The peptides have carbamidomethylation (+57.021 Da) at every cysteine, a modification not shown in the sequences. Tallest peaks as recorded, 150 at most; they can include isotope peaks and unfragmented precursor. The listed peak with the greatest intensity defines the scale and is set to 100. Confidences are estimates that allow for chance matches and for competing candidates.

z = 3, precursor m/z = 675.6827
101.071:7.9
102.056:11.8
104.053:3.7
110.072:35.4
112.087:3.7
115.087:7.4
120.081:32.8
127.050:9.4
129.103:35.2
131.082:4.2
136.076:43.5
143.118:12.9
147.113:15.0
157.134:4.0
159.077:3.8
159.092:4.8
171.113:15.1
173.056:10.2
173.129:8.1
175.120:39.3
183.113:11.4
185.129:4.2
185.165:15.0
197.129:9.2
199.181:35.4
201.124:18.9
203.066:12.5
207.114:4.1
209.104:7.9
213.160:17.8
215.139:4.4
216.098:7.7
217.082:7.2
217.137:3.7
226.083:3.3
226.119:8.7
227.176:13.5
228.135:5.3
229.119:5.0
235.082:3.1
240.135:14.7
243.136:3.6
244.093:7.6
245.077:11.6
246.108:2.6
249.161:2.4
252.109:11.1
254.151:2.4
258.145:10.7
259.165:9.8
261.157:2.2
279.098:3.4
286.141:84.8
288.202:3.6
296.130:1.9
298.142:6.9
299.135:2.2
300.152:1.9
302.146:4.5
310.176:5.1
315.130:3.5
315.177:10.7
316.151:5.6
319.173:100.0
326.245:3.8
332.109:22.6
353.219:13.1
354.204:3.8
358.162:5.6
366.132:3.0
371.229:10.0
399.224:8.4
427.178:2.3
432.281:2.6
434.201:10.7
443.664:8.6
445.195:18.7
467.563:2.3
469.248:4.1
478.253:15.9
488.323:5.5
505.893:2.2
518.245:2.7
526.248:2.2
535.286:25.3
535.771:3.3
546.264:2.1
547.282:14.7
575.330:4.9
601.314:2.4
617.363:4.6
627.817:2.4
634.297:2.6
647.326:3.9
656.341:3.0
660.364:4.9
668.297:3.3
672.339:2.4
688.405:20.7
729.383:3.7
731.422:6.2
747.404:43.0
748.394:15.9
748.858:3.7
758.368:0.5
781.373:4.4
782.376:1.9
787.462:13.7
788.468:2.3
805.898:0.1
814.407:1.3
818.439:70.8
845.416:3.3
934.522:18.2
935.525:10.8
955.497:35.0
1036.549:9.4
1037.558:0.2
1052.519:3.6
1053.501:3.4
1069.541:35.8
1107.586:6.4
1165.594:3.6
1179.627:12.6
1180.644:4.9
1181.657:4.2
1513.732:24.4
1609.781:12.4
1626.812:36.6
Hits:
1. GDLILSDELNHASIIDGSR (99%)
Formula: C85H141N25O32
Precursor mass error: +4.4 ppm
Intensity explained: 59%
Bond coverage: 14 of 18
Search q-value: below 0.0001
Source protein: 8-amino-7-ketopelargonate synthase (HMPREF9195_00876, A0AA87NRD8)
Order taken from the database: G1-D2, S6-D7, E8-L9, G17-S18
Peak labels: [(175.120, "y1 +R"), (319.173, "y3 +GS"), (434.201, "y4 +D"), (547.282, "y5 +I"), (660.364, "y6 +I"), (747.404, "y7 +S"), (818.439, "y8 +A"), (955.497, "y9 +H"), (478.253, "y9^2"), (1069.541, "y10 +N"), (656.341, "y12^2 +EL"), (1513.732, "y14 +SD"), (1626.812, "y15 +L"), (173.056, "b2 +GD"), (286.141, "b3 +L"), (399.224, "b4 +I"), (302.146, "y3-17"), (469.248, "y9-18^2"), (1165.594, "y11-17"), (748.858, "y14-17^2"), (1609.781, "y15-17"), (1052.519, "b10-18"), (845.416, "b16-17^2"), (258.145, "a3"), (371.229, "a4"), (131.082, "internal AS-28"), (159.077, "internal AS"), (173.129, "internal LS-28"), (183.113, "internal LS-18"), (199.181, "internal LI-28"), (201.124, "internal LS"), (203.066, "internal SD"), (209.104, "internal HA"), (215.139, "internal EL-28"), (217.082, "internal DE-28"), (227.176, "internal LI"), (228.135, "internal LN"), (229.119, "internal DL"), (243.136, "internal EL"), (245.077, "internal DE"), (252.109, "internal NH"), (298.142, "internal LSD-18"), (316.151, "internal LSD"), (332.109, "internal SDE"), (358.162, "internal DEL"), (445.195, "internal LSDE"), (102.056, "immonium E"), (110.072, "immonium H"), (112.087, "immonium R-17")]

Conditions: The sample: material: cell pellet. Proteolytic enzyme: trypsin. What were the spectra measured on? Q Exactive.